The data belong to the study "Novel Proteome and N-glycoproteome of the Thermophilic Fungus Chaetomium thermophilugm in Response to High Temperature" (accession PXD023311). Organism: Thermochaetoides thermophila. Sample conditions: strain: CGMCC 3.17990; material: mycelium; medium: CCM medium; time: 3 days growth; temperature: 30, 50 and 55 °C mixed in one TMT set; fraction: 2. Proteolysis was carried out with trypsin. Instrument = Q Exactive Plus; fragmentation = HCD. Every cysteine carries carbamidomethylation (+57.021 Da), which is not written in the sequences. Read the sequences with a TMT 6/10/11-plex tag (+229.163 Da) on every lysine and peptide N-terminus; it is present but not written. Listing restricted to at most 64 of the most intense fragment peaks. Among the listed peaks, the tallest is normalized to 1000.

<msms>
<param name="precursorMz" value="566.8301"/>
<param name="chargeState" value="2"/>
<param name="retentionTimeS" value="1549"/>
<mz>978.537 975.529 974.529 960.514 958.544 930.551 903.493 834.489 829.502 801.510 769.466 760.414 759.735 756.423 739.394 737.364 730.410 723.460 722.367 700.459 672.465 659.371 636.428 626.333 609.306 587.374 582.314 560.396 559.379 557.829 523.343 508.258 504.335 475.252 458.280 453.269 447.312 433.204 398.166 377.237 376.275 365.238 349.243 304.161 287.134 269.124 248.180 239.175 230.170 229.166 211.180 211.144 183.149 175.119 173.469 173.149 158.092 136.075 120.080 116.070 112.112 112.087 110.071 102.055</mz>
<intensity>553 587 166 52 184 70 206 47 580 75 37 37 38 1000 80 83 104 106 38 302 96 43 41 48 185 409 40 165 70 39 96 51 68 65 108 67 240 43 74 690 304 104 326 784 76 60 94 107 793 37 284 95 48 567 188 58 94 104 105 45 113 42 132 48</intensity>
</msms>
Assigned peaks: 102.055 immonium E, 112.087 immonium R-NH3, 120.080 immonium F, 158.092 y1-NH3, 175.119 y1, 183.149 internal PL-CO, 211.144 internal PL, 230.170 cleaved tag, 287.134 y2-NH3, 304.161 y2, 349.243 a1, 377.237 b1, 433.204 y3, 453.269 internal PLIE, 557.829 precursor-H2O++, 559.379 a3, 582.314 internal PLIEE, 587.374 b3, 659.371 y5, 672.465 a4, 700.459 b4, 739.394 y6-NH3, 756.423 y6, 801.510 a5, 829.502 b5, 930.551 a6, 958.544 b6
Possible peptides:
1. FPLIEER, probability 0.99
Modifications: only the fixed ones; Elemental formula: C50[13C]4H86N11[15N]O14; Monoisotopic mass: 1131.6491 Da; Error: -3.0 ppm; Explained intensity: 58%; Cleavages seen: 6 of 6; Protein: Protein Zds1 C-terminal domain-containing protein (CTHT_0043270, G0SAS0); Position in protein: 778-784; Organism: Chaetomium thermophilum; Stretches of unproven order: none